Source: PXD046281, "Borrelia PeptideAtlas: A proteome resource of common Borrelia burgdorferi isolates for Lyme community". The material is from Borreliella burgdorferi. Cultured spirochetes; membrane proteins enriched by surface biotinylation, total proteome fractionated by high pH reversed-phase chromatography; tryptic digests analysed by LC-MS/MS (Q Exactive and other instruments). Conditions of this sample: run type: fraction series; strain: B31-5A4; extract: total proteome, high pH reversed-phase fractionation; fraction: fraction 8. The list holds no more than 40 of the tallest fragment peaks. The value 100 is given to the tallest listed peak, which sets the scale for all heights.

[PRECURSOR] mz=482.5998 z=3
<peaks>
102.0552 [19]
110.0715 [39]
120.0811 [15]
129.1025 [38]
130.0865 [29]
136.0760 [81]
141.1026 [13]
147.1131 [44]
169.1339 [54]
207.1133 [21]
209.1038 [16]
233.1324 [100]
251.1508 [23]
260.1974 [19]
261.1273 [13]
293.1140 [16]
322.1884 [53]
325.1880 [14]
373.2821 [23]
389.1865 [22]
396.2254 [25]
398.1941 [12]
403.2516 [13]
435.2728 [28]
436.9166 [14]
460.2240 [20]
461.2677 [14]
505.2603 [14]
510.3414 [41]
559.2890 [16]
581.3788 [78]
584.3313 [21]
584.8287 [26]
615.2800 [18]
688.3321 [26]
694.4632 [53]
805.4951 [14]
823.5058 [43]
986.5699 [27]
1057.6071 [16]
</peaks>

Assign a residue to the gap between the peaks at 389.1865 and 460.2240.
The gap equals 71.0375 and corresponds to alanine (A), which has a residue mass of 71.0371.

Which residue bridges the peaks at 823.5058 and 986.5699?
It works out to 163.0641, which fits tyrosine (Y) (residue mass 163.0633).

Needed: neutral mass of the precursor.
With 1.00728 as the proton mass, (m/z − 1.00728) × 3 = 1444.778 Da.

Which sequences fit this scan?
1. M[Oxidation]IQAYEIAHLIK - 99%

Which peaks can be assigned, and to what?
a2 (233.13); immonium Y (136.08); y5 (581.38); y6 (694.46); int(IAH) (322.19); y1 (147.11); y7 (823.51); y4 (510.34); immonium H (110.07); y1-H2O (129.10); y1-NH3 (130.09); int(IAHL) (435.27); y8 (986.57); b6-CH4SO (688.33); y10-NH3^2+ (584.83); b4-CH4SO (396.23); int(HL) (251.15); y3 (373.28); b3 (389.19); y10-H2O^2+ (584.33); b4 (460.22); y2 (260.20); immonium E (102.06); int(YE) (293.11); int(AH) (209.10); b5-CH4SO (559.29); y9 (1057.61); parent-CH4SO^3+ (461.27); b3-CH4SO (325.19); y7-H2O (805.50); y7-H2O^2+ (403.25); b2 (261.13)

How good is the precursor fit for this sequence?
Using the theoretical m/z of 482.5989, one obtains an error of +1.9 ppm.

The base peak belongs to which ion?
The peak at m/z 233.1324 belongs to a2, i.e. the first 2 residues (MI), charge 1+, minus CO.